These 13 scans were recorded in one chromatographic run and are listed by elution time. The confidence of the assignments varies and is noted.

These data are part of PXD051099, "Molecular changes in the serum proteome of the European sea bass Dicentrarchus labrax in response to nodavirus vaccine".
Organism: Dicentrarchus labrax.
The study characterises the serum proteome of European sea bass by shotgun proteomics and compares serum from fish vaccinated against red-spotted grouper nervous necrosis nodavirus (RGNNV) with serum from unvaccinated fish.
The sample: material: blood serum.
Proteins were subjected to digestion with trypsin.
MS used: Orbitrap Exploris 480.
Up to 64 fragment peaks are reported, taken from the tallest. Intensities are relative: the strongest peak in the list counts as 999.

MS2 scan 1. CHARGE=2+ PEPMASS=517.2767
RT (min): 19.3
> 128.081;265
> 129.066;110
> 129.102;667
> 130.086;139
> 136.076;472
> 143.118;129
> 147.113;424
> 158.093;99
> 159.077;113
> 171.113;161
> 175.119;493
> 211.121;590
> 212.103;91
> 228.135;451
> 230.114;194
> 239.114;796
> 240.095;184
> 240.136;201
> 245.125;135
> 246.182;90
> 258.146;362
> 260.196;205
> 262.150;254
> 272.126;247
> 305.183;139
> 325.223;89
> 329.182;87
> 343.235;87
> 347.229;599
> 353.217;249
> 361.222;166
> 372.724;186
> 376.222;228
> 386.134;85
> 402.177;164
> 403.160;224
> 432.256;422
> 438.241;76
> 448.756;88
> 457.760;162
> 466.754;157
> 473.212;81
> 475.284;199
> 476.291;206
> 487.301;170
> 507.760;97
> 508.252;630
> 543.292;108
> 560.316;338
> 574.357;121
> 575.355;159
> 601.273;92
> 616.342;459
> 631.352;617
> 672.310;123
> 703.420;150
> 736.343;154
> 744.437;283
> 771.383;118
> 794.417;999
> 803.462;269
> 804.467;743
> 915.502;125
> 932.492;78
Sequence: TGMKEQLAR
Assignment confidence: 90%
Modifications: none; Formula: C42H76N14O14S; Bonds covered: 6 of 8; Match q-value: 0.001; Precursor neutral mass: 1032.539 Da; Peptide ends: one end was not made by the enzyme
Ion assignments: y1-NH3+ 158.09, b2+ 159.08, y1+ 175.12, y6++ 372.72, y7++ 438.24, y8++ 466.75, y4+ 487.30, y5+ 616.34, y6+ 744.44, b7-NH3+ 771.38, y8+ 932.49

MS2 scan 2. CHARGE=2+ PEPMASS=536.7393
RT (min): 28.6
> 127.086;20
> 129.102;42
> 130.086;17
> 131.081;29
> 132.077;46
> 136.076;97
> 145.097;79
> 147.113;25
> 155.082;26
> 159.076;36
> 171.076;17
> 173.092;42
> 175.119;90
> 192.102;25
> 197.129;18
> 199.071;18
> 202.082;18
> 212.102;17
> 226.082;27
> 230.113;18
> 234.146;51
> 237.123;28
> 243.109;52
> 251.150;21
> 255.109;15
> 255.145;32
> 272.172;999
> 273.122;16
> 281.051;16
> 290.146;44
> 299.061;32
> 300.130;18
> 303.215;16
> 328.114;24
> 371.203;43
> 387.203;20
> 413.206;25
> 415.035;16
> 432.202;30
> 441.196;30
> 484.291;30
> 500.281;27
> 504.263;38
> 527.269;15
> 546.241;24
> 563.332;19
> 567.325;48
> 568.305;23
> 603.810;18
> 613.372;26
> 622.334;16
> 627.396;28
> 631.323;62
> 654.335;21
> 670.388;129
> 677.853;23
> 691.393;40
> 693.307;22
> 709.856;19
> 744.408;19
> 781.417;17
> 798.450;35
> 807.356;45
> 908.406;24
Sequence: YTNFNPC[Carbamidomethyl]R via the M+1 peak
Assignment confidence: 85%
Modifications: carbamidomethylation on C7; Formula: C46H66N14O14S; Bonds covered: 6 of 7; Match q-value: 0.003; Precursor neutral mass: 1071.464 Da (M+1 peak)
Ion assignments: Y immonium 136.08, y1+ 175.12, a2+ 237.12, y3+ 432.20, y4+ 546.24, y5+ 693.31, y6+ 807.36, y7+ 908.41

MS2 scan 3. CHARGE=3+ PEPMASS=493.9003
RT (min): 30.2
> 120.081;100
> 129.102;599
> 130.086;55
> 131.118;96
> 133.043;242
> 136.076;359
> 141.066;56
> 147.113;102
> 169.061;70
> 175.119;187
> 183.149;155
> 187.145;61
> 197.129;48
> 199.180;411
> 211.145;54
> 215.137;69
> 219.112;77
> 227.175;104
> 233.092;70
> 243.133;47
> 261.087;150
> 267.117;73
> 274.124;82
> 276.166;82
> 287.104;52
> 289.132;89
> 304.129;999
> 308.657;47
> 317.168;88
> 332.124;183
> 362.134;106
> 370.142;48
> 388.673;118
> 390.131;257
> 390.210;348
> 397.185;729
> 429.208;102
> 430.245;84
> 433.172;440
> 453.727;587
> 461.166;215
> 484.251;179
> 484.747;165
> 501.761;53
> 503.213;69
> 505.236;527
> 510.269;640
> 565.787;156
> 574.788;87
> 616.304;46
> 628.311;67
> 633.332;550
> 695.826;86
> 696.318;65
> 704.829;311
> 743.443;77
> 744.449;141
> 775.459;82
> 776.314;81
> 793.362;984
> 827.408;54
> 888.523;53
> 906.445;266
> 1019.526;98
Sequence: AN[Ammonia-loss]YELLC[Carbamidomethyl]KDNTR
Assignment confidence: 75%
Precursor neutral mass: 1478.679 Da
Ion assignments: C(cam) immonium 133.04, Y immonium 136.08, a2+ 141.07, b2+ 169.06, y1+ 175.12, int. LL-CO 199.18, int. EL-CO 215.14, int. LL 227.18, int. N[Ammonia-loss]Y-CO 233.09, int. EL 243.13, int. N[Ammonia-loss]Y 261.09, int. LC[Carbamidomethyl] 274.12, y2+ 276.17, int. C[Carbamidomethyl]K 289.13, a3+ 304.13, y5-NH3++ 308.66, y5++ 317.17, b3+ 332.12, y6-NH3++ 388.67, int. N[Ammonia-loss]YE 390.13, y3+ 390.21, y6++ 397.19, a4+ 433.17, y7++ 453.73, b4+ 461.17, y8-NH3++ 501.76, int. N[Ammonia-loss]YEL 503.21, y4+ 505.24, y8++ 510.27, y9-H2O++ 565.79, y9++ 574.79, y5-NH3+ 616.30, y5+ 633.33, y11-H2O++ 695.83, y11-NH3++ 696.32, y11++ 704.83, y6+ 793.36, y7+ 906.45, y8+ 1019.53

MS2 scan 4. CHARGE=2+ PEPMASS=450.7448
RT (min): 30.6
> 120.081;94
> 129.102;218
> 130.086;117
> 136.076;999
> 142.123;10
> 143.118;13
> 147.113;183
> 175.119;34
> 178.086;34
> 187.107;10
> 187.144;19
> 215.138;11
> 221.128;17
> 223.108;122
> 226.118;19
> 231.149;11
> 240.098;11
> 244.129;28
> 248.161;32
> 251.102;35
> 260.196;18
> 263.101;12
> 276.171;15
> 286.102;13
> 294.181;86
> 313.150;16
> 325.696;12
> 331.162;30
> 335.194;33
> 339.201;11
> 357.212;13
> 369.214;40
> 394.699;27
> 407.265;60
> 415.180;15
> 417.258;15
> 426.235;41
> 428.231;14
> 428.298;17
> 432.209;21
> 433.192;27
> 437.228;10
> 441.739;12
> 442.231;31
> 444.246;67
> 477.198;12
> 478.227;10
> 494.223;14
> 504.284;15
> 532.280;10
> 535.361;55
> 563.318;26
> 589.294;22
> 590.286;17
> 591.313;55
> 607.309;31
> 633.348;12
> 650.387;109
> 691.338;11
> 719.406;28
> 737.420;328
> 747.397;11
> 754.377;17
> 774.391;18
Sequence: YSDKLFK
Assignment confidence: 99%
Modifications: none; Formula: C43H65N9O12; Bonds covered: 6 of 6; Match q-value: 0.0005; Precursor neutral mass: 899.475 Da; Peptide ends: one end was not made by the enzyme
Ion assignments: F immonium 120.08, y1-H2O+ 129.10, y1-NH3+ 130.09, Y immonium 136.08, y1+ 147.11, a2+ 223.11, int. DK 244.13, b2+ 251.10, y2-H2O+ 276.17, y2+ 294.18, int. SDK-H2O 313.15, y5++ 325.70, int. SDK 331.16, int. DKL 357.21, y6++ 369.21, y3+ 407.27, p-H2O++ 441.74, p-NH3++ 442.23, int. SDKL 444.25, b4-NH3+ 477.20, b4+ 494.22, int. DKLF 504.28, y4+ 535.36, b5-H2O+ 589.29, b5-NH3+ 590.29, b5+ 607.31, y5+ 650.39, y6-H2O+ 719.41, y6+ 737.42, b6+ 754.38

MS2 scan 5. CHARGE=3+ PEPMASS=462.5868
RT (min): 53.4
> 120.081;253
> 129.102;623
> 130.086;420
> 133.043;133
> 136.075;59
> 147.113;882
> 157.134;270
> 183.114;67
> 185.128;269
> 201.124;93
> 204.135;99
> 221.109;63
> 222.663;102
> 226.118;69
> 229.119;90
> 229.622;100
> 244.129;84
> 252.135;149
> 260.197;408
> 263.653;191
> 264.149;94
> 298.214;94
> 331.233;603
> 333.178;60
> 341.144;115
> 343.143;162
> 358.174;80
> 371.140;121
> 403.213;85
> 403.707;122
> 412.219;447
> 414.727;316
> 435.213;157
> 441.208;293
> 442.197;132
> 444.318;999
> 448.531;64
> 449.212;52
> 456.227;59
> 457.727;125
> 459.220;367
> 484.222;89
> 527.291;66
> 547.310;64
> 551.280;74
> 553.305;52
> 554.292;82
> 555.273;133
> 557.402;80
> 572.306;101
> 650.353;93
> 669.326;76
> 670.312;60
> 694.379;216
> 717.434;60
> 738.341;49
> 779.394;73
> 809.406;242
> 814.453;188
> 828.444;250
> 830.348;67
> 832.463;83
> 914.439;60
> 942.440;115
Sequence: KDNTID[Dehydrated]C[Carbamidomethyl]IIAIK
Assignment confidence: 90%
Modifications: dehydration on D6 and carbamidomethylation on C7; Formula: C60H104N16O19S; Bonds covered: 10 of 11; Precursor neutral mass: 1384.739 Da
Ion assignments: y1-H2O+ 129.10, y1-NH3+ 130.09, C(cam) immonium 133.04, y1+ 147.11, int. IA-CO 157.13, int. IA 185.13, b4-H2O++ 221.11, y4++ 222.66, b2-H2O+ 226.12, b2+ 244.13, y2+ 260.20, int. IIA 298.21, y3+ 331.23, b3-NH3+ 341.14, b3+ 358.17, int. ID[Dehydrated]C[Carbamidomethyl] 371.14, b4-H2O+ 441.21, b4-NH3+ 442.20, y4+ 444.32, b4+ 459.22, int. ID[Dehydrated]C[Carbamidomethyl]I 484.22, b5-H2O+ 554.29, b5-NH3+ 555.27, y5+ 557.40, b5+ 572.31, b6+ 669.33, y6+ 717.43, y7+ 814.45, a8+ 914.44, b8+ 942.44

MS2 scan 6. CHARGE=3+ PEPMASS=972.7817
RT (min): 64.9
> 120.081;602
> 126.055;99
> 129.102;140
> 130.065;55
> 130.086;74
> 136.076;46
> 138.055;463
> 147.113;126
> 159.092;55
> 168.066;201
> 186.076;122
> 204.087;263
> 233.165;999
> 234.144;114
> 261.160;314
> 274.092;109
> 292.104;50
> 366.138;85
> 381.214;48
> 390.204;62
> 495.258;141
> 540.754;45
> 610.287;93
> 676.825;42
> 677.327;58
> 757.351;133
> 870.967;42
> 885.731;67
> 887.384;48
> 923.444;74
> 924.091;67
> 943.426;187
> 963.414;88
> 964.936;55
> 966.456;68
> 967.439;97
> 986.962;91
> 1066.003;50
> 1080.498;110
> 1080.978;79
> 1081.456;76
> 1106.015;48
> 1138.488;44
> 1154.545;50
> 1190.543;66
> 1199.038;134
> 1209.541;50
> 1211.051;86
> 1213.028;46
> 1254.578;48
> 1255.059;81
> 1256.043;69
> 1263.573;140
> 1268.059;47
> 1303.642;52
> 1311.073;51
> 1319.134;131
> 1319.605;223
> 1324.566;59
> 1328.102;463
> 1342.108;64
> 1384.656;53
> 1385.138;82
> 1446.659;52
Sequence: FIEEGETVRLEC[Carbamidomethyl]KDEHWFDNFSK via the M+1 peak
Assignment confidence: 99%
Modifications: carbamidomethylation on C12; Formula: C130H187N33O42S; Bonds covered: 16 of 22; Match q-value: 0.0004; Precursor neutral mass: 2915.323 Da (M+1 peak)
Ion assignments: F immonium 120.08, y1-H2O+ 129.10, y1-NH3+ 130.09, y1+ 147.11, W immonium 159.09, a2+ 233.17, y2+ 234.14, b2+ 261.16, y3+ 381.21, b3+ 390.20, y4+ 495.26, y8++ 540.75, y5+ 610.29, y6+ 757.35, y21+++ 885.73, y7+ 943.43, p-H2O+++ 966.46, b16++ 986.96, y8+ 1080.50, y17++ 1106.02, y19-NH3++ 1190.54, y19++ 1199.04, y9+ 1209.54, b19++ 1211.05, y20-H2O++ 1254.58, y20-NH3++ 1255.06, y20++ 1263.57, b20++ 1268.06, b11+ 1303.64, y21-NH3++ 1319.61, y10+ 1324.57, y21++ 1328.10, y22++ 1384.66, b22++ 1385.14, b12-NH3+ 1446.66

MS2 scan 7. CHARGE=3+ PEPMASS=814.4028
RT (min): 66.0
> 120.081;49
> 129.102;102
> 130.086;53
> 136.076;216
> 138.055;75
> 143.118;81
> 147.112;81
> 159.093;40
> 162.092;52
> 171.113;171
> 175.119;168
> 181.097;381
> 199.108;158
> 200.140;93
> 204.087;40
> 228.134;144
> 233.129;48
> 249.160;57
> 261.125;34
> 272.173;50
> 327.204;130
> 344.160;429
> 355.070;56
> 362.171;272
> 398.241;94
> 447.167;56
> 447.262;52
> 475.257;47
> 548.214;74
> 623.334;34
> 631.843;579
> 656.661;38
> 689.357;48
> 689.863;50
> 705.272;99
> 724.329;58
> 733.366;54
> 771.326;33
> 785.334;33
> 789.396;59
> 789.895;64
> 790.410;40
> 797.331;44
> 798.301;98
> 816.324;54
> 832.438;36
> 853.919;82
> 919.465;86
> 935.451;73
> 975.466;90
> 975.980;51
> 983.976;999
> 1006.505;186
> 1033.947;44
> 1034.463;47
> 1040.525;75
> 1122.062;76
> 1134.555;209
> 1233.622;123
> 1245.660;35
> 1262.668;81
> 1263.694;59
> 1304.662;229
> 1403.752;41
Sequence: [Delta:H(2)C(2)]-ATYIPYEAEDPVEC[Carbamidomethyl]LHVRPR
Assignment confidence: 85%
Modifications: an acetaldehyde adduct on the N-terminus and carbamidomethylation on C14; Bonds covered: 10 of 19; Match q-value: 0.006; Precursor neutral mass: 2440.187 Da
Ion assignments: Y immonium 136.08, a2+ 171.11, y1+ 175.12, b2-H2O+ 181.10, b2+ 199.11, int. PY-CO 233.13, int. PY 261.13, y2+ 272.17, b3-H2O+ 344.16, b3+ 362.17, a4+ 447.26, b4+ 475.26, y10-NH3++ 623.33, y10++ 631.84, y11++ 689.36, y11++ isotope 689.86, int. PYEAED 705.27, y13++ 789.40, y13++ isotope 789.90, y14++ 853.92, b8+ 935.45, y16-NH3++ 975.47, y16++ 983.98, y17++ 1040.53, y10-NH3+ 1245.66

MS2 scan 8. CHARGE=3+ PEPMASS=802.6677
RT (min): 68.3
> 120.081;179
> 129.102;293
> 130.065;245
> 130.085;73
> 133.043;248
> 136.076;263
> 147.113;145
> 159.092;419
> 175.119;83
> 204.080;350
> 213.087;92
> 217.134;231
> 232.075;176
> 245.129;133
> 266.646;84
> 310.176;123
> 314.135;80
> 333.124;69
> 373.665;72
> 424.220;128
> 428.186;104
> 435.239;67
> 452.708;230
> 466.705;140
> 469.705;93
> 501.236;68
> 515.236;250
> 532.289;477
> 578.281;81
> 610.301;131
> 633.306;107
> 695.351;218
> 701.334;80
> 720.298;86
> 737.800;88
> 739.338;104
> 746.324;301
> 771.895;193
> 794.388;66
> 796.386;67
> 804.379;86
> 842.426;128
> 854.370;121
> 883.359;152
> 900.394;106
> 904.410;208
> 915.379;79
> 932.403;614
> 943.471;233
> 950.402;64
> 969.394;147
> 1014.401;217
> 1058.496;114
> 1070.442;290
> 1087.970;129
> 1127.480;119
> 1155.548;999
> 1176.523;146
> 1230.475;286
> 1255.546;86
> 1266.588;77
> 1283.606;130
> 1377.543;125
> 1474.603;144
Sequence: no confident match
Precursor neutral mass: 2404.981 Da

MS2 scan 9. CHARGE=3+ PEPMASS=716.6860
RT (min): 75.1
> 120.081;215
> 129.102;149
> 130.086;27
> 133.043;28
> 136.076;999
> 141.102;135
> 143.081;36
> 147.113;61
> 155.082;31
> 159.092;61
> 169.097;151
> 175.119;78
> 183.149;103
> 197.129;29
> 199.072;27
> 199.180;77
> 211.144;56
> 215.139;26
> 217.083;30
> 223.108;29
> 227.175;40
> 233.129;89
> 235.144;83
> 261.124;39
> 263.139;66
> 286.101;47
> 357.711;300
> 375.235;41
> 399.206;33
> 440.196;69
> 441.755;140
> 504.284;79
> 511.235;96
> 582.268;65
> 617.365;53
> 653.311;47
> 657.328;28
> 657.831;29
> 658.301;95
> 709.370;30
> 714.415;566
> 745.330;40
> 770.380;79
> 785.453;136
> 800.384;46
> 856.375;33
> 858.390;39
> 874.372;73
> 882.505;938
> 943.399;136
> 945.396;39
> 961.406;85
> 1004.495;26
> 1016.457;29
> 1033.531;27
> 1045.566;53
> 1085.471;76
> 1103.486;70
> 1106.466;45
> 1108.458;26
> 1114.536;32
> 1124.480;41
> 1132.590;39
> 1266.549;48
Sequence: AAPGPGM[Oxidation]AFAESYPAPIETVR
Assignment confidence: 45%
Other candidates: AAPGP[Oxidation]GMAFAESYPAPIETVR, probability 30%; AAP[Oxidation]GPGMAFAESYPAPIETVR, probability 20%
The fragments leave the site open.
Precursor neutral mass: 2147.036 Da
Ion assignments for the leading candidate: F immonium 120.08, Y immonium 136.08, int. AP-CO 141.10, b2+ 143.08, int. PG 155.08, int. AP 169.10, y1+ 175.12, int. PI-CO 183.15, int. ES-H2O 199.07, int. PI 211.14, int. ES 217.08, int. YP-CO 233.13, int. YP 261.12, y6++ 357.71, y3+ 375.24, y8++ 441.76, y4+ 504.28, y5+ 617.37, y12-H2O++ 657.83, y6+ 714.42, y7+ 785.45, y8+ 882.51, b11+ 1016.46, y9+ 1045.57, b12-H2O+ 1085.47, b12+ 1103.49, y10+ 1132.59, b13+ 1266.55

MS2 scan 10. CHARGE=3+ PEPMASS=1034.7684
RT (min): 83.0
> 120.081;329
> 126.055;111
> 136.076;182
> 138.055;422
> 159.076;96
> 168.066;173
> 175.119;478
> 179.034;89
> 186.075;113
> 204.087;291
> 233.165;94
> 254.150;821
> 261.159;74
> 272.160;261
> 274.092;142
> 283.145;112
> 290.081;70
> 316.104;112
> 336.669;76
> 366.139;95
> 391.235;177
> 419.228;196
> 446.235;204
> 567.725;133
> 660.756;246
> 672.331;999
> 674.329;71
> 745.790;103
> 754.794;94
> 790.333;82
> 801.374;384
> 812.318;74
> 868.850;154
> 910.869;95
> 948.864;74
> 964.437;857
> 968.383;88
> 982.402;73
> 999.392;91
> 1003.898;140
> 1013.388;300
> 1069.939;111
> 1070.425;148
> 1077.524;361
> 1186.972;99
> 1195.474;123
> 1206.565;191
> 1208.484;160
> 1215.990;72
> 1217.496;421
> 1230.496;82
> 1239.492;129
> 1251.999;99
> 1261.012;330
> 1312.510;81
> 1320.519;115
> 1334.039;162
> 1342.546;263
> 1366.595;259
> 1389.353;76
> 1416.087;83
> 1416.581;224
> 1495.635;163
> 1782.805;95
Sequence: ASLFYSPTNDADTSVEC[Carbamidomethyl]EIYEPEAAER, carrying a potassium ion in place of a proton (+37.956 Da) at an undetermined site
Assignment confidence: 90%
Precursor neutral mass: 3101.283 Da
Ion assignments: F immonium 120.08, Y immonium 136.08, b2+ 159.08, y1+ 175.12, int. LF-CO 233.17, b3-H2O+ 254.15, int. LF 261.16, b3+ 272.16, int. EC[Carbamidomethyl] 290.08, y6++ 336.67, a4+ 391.24, b4+ 419.23, y4+ 446.24, y6+ 672.33, y7+ 801.37, y8+ 964.44, y16++ 968.38, y17++ 1003.90, y9+ 1077.52, y10+ 1206.57, y21-H2O++ 1208.48, y21++ 1217.50, y22-H2O++ 1252.00, y22++ 1261.01, b12+ 1320.52, y23-NH3++ 1334.04, y23++ 1342.55, y11+ 1366.60, y24++ 1416.09, y24++ isotope 1416.58, y12+ 1495.64, y15+ 1782.81

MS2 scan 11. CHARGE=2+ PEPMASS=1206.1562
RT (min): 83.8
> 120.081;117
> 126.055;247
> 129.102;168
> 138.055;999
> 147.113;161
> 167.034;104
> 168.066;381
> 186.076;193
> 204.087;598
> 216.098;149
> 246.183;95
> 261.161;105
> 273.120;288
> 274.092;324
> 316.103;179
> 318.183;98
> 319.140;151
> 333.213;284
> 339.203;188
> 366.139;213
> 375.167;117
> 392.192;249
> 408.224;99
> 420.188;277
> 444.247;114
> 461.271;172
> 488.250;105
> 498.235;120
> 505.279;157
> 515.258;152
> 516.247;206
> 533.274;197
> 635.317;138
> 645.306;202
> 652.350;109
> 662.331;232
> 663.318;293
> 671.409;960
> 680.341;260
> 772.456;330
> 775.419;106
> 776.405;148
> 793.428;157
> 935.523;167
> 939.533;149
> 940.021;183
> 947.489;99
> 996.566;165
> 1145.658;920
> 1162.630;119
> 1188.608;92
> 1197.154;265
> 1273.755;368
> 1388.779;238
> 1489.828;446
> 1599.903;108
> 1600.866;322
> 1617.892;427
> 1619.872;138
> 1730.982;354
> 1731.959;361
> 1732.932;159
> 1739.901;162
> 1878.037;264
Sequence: TNGFLFIQTDKPLYTPLQSVK via the M+1 peak
Assignment confidence: 99%
Modifications: none; Formula: C113H176N26O32; Bonds covered: 17 of 20; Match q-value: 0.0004; Precursor neutral mass: 2410.298 Da (M+1 peak)
Ion assignments: F immonium 120.08, y1-H2O+ 129.10, y1+ 147.11, b2+ 216.10, y2+ 246.18, int. FL 261.16, b3+ 273.12, int. GFL 318.18, int. NGF 319.14, y3+ 333.21, int. PLQ 339.20, a4+ 392.19, b4+ 420.19, y4-NH3+ 444.25, y4+ 461.27, a5+ 505.28, b5-H2O+ 515.26, b5-NH3+ 516.25, b5+ 533.27, a6+ 652.35, b6-H2O+ 662.33, b6-NH3+ 663.32, y6+ 671.41, b6+ 680.34, y7+ 772.46, b7-H2O+ 775.42, b7-NH3+ 776.41, b7+ 793.43, y8+ 935.52, y10+ 1145.66, p-NH3++ 1197.15, y11+ 1273.76, y12+ 1388.78, y13+ 1489.83, y14-NH3+ 1600.87, y14+ 1617.89, y15+ 1730.98, b15+ 1739.90, y16+ 1878.04

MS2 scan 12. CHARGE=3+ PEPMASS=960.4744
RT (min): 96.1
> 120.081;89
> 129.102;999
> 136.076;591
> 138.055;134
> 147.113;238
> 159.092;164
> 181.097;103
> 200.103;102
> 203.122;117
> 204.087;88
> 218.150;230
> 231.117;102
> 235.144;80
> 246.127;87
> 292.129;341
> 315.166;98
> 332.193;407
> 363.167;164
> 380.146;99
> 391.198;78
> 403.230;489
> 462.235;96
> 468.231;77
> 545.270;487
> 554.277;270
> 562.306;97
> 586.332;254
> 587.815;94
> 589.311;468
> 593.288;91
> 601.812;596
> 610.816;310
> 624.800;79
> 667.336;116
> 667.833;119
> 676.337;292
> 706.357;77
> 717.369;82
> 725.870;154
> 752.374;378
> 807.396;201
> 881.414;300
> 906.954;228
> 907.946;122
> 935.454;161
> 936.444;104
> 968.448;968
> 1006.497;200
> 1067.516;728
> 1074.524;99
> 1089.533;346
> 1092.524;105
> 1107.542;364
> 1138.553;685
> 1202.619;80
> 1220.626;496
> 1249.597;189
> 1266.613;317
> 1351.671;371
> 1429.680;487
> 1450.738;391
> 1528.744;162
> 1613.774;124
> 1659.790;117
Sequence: KVGGGYGSTQATIMVYQAVSEYWANAK
Assignment confidence: 99%
Modifications: none; Formula: C129H195N33O40S; Bonds covered: 20 of 26; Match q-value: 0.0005; Precursor neutral mass: 2878.401 Da; Peptide ends: one end was not made by the enzyme
Ion assignments: y1-H2O+ 129.10, Y immonium 136.08, y1+ 147.11, W immonium 159.09, int. QA 200.10, int. MV-CO 203.12, y2+ 218.15, int. MV 231.12, int. YQ 292.13, y3-NH3+ 315.17, y3+ 332.19, int. YQA 363.17, int. SEY 380.15, int. VYQ 391.20, y4+ 403.23, int. VYQA 462.24, b10++ 468.23, b6-NH3+ 545.27, b12++ 554.28, b6+ 562.31, y5+ 589.31, b13-H2O++ 601.81, b13++ 610.82, y11-H2O++ 624.80, b14-H2O++ 667.34, b14-H2O++ isotope 667.83, b14++ 676.34, b8+ 706.36, b15++ 725.87, y6+ 752.37, b9+ 807.40, y7+ 881.41, b18++ 906.95, b10+ 935.45, y8+ 968.45, b11+ 1006.50, y9+ 1067.52, b12-H2O+ 1089.53, b12+ 1107.54, y10+ 1138.55, b13-H2O+ 1202.62, b13+ 1220.63, y11-NH3+ 1249.60, y11+ 1266.61, b14+ 1351.67, y12+ 1429.68, b15+ 1450.74, y13+ 1528.74, y14+ 1659.79

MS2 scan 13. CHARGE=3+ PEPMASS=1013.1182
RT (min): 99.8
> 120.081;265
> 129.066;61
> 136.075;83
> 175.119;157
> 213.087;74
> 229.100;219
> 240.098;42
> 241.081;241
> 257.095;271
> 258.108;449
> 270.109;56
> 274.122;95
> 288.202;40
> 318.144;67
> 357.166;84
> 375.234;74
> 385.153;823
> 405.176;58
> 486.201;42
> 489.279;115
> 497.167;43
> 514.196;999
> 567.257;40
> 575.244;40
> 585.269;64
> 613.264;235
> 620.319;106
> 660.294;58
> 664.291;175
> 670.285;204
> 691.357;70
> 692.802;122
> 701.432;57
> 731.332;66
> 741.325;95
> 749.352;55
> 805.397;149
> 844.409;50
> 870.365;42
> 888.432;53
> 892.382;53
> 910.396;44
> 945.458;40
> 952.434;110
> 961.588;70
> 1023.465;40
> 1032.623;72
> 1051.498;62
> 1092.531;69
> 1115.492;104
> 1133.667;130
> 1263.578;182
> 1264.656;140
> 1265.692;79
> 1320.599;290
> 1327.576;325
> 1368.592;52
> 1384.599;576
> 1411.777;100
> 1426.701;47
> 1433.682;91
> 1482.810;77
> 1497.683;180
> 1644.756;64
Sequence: C[Pyro-carbamidomethyl]LQEVGAETSFSTFLGPDYM[Oxidation]NAMNSLR
Assignment confidence: 75%
Precursor neutral mass: 3036.333 Da
Ion assignments: F immonium 120.08, int. GA 129.07, Y immonium 136.08, y1+ 175.12, int. PD 213.09, a2+ 229.10, int. QE-H2O 240.10, b2+ 257.10, int. QE 258.11, int. GPD 270.11, y2+ 288.20, y3+ 375.23, b3+ 385.15, a4+ 486.20, y4+ 489.28, b4-NH3+ 497.17, b4+ 514.20, a5+ 585.27, b5+ 613.26, y5+ 620.32, y11++ 664.29, b6+ 670.29, y6+ 691.36, y12++ 692.80, b7+ 741.33, y7+ 805.40, b8+ 870.37, y8-CH4SO+ 888.43, y8+ 952.43, y9-CH4SO+ 1051.50, y9+ 1115.49, y11-CH4SO+ 1263.58, y12-CH4SO+ 1320.60, y11+ 1327.58, y12+ 1384.60, y13-CH4SO+ 1433.68, y13+ 1497.68, y14+ 1644.76